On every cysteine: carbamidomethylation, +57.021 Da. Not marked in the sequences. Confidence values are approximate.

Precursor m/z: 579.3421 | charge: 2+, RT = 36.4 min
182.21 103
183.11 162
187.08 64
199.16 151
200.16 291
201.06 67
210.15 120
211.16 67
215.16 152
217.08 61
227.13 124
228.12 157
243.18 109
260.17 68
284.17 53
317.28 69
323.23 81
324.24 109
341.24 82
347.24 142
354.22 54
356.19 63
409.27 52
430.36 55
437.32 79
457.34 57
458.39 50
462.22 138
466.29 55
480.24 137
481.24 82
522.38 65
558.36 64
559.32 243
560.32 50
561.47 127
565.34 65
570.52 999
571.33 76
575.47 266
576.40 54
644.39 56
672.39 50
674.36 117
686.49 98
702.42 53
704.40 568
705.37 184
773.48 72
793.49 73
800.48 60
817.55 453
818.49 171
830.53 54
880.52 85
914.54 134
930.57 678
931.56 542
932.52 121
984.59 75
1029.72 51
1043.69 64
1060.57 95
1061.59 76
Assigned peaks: {"260.17": "y2 +LK", "347.24": "y3 +S", "462.22": "y4 +D", "575.47": "y5 +I", "704.40": "y6 +E", "817.55": "y7 +L", "409.27": "y7^2", "930.57": "y8 +L", "1029.72": "y9 +V", "228.12": "b2 +QV", "341.24": "b3 +L", "243.18": "y2-NH3", "558.36": "y5-NH3", "800.48": "y7-NH3", "210.15": "b2-H2O", "323.23": "b3-H2O", "324.24": "b3-NH3", "437.32": "b4-NH3", "565.34": "b5-H2O", "793.49": "b7-H2O", "880.52": "b8-H2O", "200.16": "a2", "570.52": "p-H2O^2", "576.40": "y5 isotope", "705.37": "y6 isotope", "818.49": "y7 isotope"}
Best match: QVLLEIDSLK (0.99)
Mods: none; Formula: C52H92N12O17; Calculated mass: 1156.6703 Da; Mass error: -0.6 ppm; Matched intensity: 58%; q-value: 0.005; Neutral mass: 1156.670 Da

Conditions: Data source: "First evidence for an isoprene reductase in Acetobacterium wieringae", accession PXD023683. The digesting enzyme was trypsin. Spectra from Orbitrap Fusion Lumos, fragmentation method HCD. MS2 resolution: low (0.5 m/z tolerance).